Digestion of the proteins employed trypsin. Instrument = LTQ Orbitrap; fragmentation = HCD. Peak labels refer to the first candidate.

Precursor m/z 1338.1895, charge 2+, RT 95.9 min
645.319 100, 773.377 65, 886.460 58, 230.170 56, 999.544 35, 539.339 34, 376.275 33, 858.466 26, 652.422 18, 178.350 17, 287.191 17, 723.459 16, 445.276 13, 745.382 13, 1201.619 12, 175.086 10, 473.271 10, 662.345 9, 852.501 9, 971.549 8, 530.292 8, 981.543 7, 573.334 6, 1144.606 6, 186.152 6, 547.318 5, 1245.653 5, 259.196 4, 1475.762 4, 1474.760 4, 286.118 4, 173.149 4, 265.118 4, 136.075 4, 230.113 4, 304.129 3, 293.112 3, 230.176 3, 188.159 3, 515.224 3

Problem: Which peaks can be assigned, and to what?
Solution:
imm. Y	136.075
int(TQ)	230.113
whole tag	230.170
a1	259.196
int(TY)	265.118
int(W(+15.99)T-H2O)	286.118
b1	287.191
int(YE)	293.112
int(W(+15.99)T)	304.129
y1	376.275
a2	445.276
b2	473.271
b3	530.292
y2	539.339
b4	645.319
y3	652.422
y4	723.459
a5	745.382
b5	773.377
y5	852.501
a6	858.466
b6	886.460
a7	971.549
y6	981.543
b7	999.544
y7	1144.606
b8	1201.619
y8	1245.653
y10	1474.760
y10 isotope	1475.762

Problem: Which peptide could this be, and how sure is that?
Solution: (+229.16)-GWGDQLIW(+15.99)TQTYEEALYK(+229.16)
Certainty: highly likely, 90%

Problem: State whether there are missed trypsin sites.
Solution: Count: 0.